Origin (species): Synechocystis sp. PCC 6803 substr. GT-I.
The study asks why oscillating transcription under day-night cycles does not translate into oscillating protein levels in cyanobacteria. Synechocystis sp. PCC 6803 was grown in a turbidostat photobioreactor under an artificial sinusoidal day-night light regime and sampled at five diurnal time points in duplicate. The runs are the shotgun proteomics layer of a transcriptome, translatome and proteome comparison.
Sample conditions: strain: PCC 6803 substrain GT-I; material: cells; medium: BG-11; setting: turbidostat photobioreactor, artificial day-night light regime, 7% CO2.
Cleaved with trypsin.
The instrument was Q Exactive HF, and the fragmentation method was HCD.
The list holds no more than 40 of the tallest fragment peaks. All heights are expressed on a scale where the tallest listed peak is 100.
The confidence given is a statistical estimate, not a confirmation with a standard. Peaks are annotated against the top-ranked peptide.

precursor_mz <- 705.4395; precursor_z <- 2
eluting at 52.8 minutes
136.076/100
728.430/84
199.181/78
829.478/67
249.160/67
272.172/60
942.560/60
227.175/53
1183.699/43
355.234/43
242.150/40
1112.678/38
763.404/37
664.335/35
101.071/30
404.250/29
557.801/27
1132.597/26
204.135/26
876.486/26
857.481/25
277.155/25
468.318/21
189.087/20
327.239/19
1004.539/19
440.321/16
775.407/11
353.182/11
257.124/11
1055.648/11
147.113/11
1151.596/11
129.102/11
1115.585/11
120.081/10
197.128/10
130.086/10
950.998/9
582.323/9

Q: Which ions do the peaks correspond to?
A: 147.113: y(1) +K, 728.430: y(7), 829.478: y(8) +T, 942.560: y(9) +L, 1055.648: y(10) +L, 1183.699: y(12) +AG, 227.175: b(2) +LL, 355.234: b(4) +AG, 468.318: b(5) +L, 129.102: y(1)-H2O, 130.086: y(1)-NH3, 199.181: a(2), 327.239: a(4), 440.321: a(5), 242.150: internal-LAG, 582.323: internal-PQSGLV, 101.071: imm(Q)

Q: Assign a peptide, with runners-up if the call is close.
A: LLAGLLTPQSGLVK [very high]
Likely interfering peptide: YLQQLVMESLGK, charge 2, m/z 704.88; its peaks: 204.135: y(2), 277.155: b(2), 404.250: y(4), 664.335: y(6), 763.404: y(7), 876.486: y(8), 1004.539: y(9), 1132.597: y(10)